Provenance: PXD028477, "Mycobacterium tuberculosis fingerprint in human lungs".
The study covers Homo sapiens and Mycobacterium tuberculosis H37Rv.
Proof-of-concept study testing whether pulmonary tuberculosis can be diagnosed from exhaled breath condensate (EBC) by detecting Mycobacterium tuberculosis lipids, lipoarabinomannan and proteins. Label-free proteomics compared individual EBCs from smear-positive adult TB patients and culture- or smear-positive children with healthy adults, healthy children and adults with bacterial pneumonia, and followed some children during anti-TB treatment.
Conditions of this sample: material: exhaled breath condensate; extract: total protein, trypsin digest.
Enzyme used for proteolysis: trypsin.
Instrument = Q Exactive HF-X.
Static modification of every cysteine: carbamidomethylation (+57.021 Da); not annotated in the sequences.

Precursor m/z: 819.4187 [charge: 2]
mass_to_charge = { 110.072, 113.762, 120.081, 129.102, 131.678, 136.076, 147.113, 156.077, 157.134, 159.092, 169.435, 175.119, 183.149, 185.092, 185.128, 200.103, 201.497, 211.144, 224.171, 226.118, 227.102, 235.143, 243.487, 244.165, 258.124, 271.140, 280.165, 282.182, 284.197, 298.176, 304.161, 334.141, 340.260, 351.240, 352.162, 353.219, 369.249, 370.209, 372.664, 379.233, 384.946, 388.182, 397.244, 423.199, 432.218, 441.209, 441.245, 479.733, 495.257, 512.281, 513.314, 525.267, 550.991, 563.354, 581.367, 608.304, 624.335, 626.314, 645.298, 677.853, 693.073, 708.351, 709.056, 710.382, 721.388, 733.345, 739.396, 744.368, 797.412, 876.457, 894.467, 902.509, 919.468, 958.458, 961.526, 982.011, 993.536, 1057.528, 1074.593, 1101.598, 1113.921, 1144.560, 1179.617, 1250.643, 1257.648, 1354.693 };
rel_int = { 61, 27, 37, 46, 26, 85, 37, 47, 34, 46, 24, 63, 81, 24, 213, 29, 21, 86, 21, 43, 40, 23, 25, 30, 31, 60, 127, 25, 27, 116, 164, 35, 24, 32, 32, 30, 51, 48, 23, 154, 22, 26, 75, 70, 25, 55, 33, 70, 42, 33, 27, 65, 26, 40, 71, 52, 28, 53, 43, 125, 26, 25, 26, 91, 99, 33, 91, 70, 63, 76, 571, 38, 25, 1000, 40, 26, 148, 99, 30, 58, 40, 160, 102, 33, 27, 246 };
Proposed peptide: AGASTAWVPSPTAATLH
How sure: confident
Modified residues: none | Molecular formula: C73H112N20O23 | Theoretical neutral mass: 1636.8209 Da | Mass error: +1.2 ppm | Backbone bonds with an ion: 11 of 16 | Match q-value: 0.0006 | Protein match: Malate synthase G (glcB, P9WK17) | Location: 535-551 | Protein's organism: Mycobacterium tuberculosis | Order taken from the database: A1-A3, S4-T5, P11-T12, T15-L16
Fragment assignments: 156.077 y1; 370.209 y3; 441.245 y4; 512.281 y5; 710.382 y7; 797.412 y8; 894.467 y9; 993.536 y10; 1179.617 y11; 1250.643 y12; 200.103 b3; 388.182 b5; 645.298 b7; 744.368 b8; 876.457 y9-H2O; 441.209 b6-H2O; 525.267 internal PSPTAA; 110.072 imm. H; 159.092 imm. W